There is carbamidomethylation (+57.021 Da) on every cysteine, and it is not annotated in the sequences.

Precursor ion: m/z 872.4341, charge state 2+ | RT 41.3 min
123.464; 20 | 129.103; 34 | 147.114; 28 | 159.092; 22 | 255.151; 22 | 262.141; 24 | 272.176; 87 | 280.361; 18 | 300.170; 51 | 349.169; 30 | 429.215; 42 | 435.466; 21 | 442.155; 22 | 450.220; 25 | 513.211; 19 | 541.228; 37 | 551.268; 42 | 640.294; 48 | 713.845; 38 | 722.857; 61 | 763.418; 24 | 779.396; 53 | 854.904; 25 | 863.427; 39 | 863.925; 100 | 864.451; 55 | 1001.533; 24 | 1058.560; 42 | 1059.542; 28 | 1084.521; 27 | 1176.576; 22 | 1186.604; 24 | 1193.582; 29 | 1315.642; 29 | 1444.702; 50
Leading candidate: WLEEQGHTLVTTSDK (very strong, 99%)
Chemical formula: C76H118N20O27
Mass error: +3.5 ppm
Species: Aspergillus oryzae
Precursor neutral mass: 1742.854 Da
Order taken from the database: L9-V10
What each peak is:
y(1)-H2O+ 129.103
y(1)+ 147.114
imm(W) 159.092
y(2)+ 262.141
a(2)+ 272.176
b(2)+ 300.170
y(3)+ 349.169
b(3)+ 429.215
y(4)+ 450.220
y(5)+ 551.268
y(13)-H2O++ 713.845
y(13)++ 722.857
y(7)+ 763.418
y(14)++ 779.396
precursor-H2O++ 863.427
precursor-NH3++ 863.925
y(8)+ 864.451
y(9)+ 1001.533
y(10)+ 1058.560
b(10)-NH3+ 1176.576
y(11)+ 1186.604
b(10)+ 1193.582
y(12)+ 1315.642
y(13)+ 1444.702

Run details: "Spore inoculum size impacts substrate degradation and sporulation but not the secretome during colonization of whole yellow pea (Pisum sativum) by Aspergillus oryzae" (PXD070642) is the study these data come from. The study's record names Lathyrus oleraceus and Aspergillus oryzae RIB40. Sample details: material: aqueous extract of colonized pea; time: 7 days; medium: whole yellow pea (solid-state fermentation). Protease for the digest: trypsin. Instrument | Orbitrap Exploris 480.